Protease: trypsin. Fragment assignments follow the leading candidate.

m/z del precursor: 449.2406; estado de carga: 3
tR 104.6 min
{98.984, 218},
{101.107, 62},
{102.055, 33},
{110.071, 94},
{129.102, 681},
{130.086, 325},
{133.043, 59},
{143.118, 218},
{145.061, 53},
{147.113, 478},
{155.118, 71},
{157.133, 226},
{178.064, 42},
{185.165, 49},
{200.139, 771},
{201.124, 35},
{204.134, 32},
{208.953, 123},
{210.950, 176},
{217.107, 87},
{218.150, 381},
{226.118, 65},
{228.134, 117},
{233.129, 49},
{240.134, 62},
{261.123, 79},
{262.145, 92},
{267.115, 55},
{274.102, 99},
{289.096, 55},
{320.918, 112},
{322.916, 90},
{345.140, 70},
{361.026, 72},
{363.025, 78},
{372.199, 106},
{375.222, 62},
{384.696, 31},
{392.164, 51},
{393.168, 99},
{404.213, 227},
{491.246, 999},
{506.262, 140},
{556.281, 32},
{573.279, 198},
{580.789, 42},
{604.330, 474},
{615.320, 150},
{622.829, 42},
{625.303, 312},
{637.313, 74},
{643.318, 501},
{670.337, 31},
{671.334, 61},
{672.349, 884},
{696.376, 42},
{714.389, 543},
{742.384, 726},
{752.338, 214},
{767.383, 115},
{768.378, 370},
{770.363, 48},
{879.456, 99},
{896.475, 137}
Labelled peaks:
K immonium	101.107
E immonium	102.055
y(1)-H2O	129.102
y(1)-NH3	130.086
y(1)	147.113
y(2)-H2O	200.139
y(2)-NH3	201.124
y(2)	218.150
int SGE	274.102
int SGEA	345.140
b(3)	372.199
y(4)	404.213
y(5)	491.246
b(5)	556.281
y(6)	604.330
a(6)	615.320
y(12)++	622.829
b(6)-H2O	625.303
b(6)	643.318
a(7)	714.389
b(7)	742.384
Best match: TNRPSSVISGEAK
How sure: 0.99
Calculated mass: 1344.6997 Da | Share of listed intensity explained: 58% | Bond coverage: 9 of 12 | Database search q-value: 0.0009 | Protein match: Acetyl-coenzyme A carboxylase carboxyl transferase subunit beta (accD, A0ABD6QZ37) | Location: 106-118 | Organism: Helicobacter pylori | Observed mass: 1344.700 Da